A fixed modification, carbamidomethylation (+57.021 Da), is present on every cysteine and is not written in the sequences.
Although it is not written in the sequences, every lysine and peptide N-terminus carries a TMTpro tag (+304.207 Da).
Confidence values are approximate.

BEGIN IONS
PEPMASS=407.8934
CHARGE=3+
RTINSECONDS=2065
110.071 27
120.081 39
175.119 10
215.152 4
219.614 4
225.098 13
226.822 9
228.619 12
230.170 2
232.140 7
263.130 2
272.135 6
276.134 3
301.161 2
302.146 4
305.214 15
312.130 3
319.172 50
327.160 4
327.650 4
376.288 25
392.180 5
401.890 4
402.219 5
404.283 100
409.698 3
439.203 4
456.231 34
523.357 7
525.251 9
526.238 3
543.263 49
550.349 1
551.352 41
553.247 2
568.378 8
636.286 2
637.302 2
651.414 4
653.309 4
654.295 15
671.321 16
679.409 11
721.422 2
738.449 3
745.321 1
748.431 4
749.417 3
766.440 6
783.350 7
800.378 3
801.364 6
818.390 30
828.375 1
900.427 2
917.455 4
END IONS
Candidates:
1) VFQSHSGR [almost certain]
Mods: only the fixed ones | Elemental formula: C47[13C]7H85N15[15N]2O15 | Precursor mass error: -0.2 ppm | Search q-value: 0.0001 | Stretches of unproven order: none
Ions assigned: 404.283 (b1), 319.172 (y3), 543.263 (y5), 551.352 (b2), 120.081 (imm. F), 456.231 (y4), 818.390 (y7), 110.071 (imm. H), 376.288 (a1), 671.321 (y6), 654.295 (y6-NH3), 305.214 (tag ion), 225.098 (internal SH), 228.619 (y4^2), 679.409 (b3), 175.119 (y1), 525.251 (y5-H2O), 523.357 (a2), 232.140 (y2), 272.135 (y5^2), 766.440 (b4), 801.364 (y7-NH3), 402.219 (p-NH3^3), 302.146 (y3-NH3), 439.203 (y4-NH3), 327.650 (y6-NH3^2), 651.414 (a3), 327.160 (y6-H2O^2), 219.614 (y4-H2O^2), 748.431 (b4-H2O), 653.309 (y6-H2O), 401.890 (p-H2O^3), 409.698 (y7^2), 276.134 (internal FQ), 749.417 (b4-NH3), 526.238 (y5-NH3), 800.378 (y7-H2O), 312.130 (internal SHS), 738.449 (a4), 301.161 (y3-H2O), 263.130 (y5-H2O^2)

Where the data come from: Peptides were generated by digestion with trypsin. Instrument for these spectra: Orbitrap Fusion Lumos.